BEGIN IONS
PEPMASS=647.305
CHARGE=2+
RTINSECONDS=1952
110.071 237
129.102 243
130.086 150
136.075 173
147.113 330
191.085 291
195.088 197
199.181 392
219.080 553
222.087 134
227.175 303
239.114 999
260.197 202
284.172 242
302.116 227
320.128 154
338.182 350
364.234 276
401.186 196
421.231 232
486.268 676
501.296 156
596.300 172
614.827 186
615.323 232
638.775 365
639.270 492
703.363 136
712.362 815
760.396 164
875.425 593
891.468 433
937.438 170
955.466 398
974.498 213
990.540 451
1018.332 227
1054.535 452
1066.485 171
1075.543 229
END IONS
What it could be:
1. M(+15.99)ATVYPEPQNK (confidence 90%)
PTMs: oxidation on M1
Bonds covered: 6 of 10
Precursor neutral mass: 1292.595 Da
Residues whose order the peaks leave open: M1-A2, P6-E7, P8-N10
Annotation:
129.102 y1-H2O
130.086 y1-NH3
136.075 imm Y
147.113 y1
191.085 a2
219.080 b2
302.116 b3-H2O
320.128 b3
401.186 b4-H2O
486.268 y4
712.362 y6
875.425 y7
974.498 y8
1075.543 y9

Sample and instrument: Sampled organism(s): Rattus norvegicus. Conditions of this sample: strain: BXH6 recombinant inbred; material: liver; genotype: Tuft1 nonsense mutant. Digestion protease: trypsin. Instrument: Orbitrap Exploris 480; fragmentation: HCD.